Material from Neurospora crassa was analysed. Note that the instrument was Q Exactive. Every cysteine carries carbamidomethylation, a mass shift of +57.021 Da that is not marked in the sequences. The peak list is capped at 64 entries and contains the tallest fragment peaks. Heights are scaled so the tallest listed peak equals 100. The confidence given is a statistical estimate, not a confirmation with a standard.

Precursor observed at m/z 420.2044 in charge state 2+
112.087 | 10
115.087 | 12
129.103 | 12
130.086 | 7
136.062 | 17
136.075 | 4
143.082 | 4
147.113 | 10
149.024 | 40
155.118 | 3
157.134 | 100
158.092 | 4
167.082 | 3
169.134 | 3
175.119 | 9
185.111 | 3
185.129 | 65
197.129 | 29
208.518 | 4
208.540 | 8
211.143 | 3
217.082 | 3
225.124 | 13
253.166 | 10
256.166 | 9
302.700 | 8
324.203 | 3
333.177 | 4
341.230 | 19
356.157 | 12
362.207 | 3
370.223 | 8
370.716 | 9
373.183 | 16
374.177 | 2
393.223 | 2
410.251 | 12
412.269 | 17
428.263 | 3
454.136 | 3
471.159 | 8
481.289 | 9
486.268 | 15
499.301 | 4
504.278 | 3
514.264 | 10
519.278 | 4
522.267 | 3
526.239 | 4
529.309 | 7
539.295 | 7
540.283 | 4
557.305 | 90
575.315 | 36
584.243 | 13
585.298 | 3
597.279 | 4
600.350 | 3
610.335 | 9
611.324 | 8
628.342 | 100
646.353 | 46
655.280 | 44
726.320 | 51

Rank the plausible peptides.
* IAQVNS[+79.9663]K [99%]

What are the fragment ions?
129.10 y1-H2O | 130.09 y1-NH3 | 147.11 y1 | 157.13 a2 | 185.13 b2 | 557.31 y5-H3PO4 | 628.34 y6-H3PO4 | 655.28 y5 | 726.32 y6

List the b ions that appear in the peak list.
b2.

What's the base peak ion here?
The ion at m/z 157.134 is a2, corresponding to the first 2 residues (IA), charge 1+, minus CO.